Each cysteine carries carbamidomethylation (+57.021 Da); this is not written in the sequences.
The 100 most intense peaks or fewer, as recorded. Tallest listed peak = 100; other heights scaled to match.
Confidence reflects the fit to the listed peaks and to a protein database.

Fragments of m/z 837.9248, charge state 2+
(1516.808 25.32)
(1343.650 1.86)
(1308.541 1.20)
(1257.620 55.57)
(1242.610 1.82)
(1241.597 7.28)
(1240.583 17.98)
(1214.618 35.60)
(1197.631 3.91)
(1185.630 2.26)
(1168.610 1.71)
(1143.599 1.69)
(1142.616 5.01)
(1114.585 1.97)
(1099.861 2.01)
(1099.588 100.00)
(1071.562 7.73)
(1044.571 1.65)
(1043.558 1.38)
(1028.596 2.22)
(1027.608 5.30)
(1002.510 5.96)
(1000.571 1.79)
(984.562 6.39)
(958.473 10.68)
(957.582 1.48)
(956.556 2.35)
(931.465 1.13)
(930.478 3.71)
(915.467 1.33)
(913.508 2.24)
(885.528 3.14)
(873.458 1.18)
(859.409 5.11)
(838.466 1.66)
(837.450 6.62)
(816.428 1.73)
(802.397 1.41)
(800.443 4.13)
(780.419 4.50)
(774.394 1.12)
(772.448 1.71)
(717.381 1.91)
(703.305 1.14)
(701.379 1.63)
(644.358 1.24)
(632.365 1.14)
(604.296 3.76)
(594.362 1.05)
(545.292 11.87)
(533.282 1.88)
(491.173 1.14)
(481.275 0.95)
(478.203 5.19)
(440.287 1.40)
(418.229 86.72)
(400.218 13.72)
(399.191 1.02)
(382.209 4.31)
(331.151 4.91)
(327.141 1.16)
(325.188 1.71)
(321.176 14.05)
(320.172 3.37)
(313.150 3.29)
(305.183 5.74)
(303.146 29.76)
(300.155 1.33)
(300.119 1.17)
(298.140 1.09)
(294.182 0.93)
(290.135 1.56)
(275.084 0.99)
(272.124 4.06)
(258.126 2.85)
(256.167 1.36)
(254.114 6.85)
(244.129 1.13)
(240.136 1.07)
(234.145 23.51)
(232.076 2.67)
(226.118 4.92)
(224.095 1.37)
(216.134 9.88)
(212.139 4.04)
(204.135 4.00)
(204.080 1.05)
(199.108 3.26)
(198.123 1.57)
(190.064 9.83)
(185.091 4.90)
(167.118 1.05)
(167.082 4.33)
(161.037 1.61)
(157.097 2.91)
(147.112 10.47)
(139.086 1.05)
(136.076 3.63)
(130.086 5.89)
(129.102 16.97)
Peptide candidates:
- [Carbamyl]-DYRPQVGVIADPSSK | 0.65
Neutral mass: 1673.835 Da
Assigned peaks: 147.112 y1; 234.145 y2; 321.176 y3; 418.229 y4; 604.296 y6; 717.381 y7; 873.458 y9; 1197.631 y12; 1516.808 y14; 478.203 b3; 703.305 b5; 802.397 b6; 859.409 b7; 958.473 b8; 1071.562 b9; 1142.616 b10; 1257.620 b11; 129.102 y1-H2O; 130.086 y1-NH3; 216.134 y2-H2O; 400.218 y4-H2O; 1240.583 b11-NH3; 930.478 a8; 1043.558 a9; 157.097 internal VG; 167.082 internal PS-H2O; 185.091 internal PS; 198.123 internal PQ-CO; 226.118 internal PQ; 254.114 internal PSS-H2O; 256.167 internal VGV; 272.124 internal PSS; 300.119 internal DPS; 300.155 internal IAD; 320.172 internal YR; 325.188 internal PQV; 382.209 internal PQVG; 481.275 internal PQVGV; 594.362 internal PQVGVI; 136.076 Imm-Y; 1241.597 b11-NH3 isotope; 1242.610 b11-NH3 2nd isotope

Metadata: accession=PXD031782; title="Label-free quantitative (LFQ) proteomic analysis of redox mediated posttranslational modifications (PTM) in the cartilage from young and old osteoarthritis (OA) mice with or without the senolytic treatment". The sample was sourced from Mus musculus. Experimental condition: strain: C57BL/6; material: knee joint cartilage; health: osteoarthritis (anterior cruciate ligament transection). Digestion enzyme: trypsin. Instrument of acquisition: Q Exactive HF.